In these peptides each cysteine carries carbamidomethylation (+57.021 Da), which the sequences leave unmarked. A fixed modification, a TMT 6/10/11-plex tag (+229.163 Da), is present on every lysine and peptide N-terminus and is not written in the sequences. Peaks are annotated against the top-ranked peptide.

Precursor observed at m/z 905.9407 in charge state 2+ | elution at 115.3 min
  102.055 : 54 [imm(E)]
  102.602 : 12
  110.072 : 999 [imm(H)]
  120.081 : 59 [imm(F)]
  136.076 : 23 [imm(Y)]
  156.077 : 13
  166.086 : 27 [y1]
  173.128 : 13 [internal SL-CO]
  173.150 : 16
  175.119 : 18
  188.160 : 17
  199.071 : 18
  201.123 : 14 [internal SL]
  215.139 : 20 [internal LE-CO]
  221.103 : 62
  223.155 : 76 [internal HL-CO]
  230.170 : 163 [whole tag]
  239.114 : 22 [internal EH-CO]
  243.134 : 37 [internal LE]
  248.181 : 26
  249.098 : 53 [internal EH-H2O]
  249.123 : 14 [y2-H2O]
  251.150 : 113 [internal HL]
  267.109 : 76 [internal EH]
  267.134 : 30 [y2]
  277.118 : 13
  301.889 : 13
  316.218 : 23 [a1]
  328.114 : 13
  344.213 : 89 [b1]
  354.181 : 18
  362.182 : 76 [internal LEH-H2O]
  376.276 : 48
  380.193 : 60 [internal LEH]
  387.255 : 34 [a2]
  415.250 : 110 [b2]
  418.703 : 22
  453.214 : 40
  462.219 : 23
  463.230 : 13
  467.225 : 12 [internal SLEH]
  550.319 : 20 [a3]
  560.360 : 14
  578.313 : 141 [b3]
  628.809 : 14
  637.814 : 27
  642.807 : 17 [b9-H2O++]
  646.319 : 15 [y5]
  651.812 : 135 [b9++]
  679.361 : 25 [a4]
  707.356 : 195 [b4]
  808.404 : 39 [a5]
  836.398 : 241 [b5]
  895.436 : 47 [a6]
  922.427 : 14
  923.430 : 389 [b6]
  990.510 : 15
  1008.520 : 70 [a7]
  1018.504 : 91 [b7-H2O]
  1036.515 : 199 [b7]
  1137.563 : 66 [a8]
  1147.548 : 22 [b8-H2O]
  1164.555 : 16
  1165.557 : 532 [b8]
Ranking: {"NAYEESLEHLETF": "near certain"}
Monoisotopic mass: 1809.8624 Da
Precursor mass error: +2.5 ppm
Share of listed intensity explained: 90%
Backbone bonds with an ion: 11 of 12
Measured neutral mass: 1809.867 Da
Peptide ends: one end was not made by the enzyme
Residues whose order the peaks leave open: L10-E11

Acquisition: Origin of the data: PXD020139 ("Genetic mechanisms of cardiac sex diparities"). Sample species: Mus musculus. Conditions of this sample: material: heart; mixed conditions: sexes and strains or genotypes in one TMT set; fraction: 3. Proteolytic enzyme: trypsin. Note that the data were acquired on Q Exactive HF with HCD fragmentation.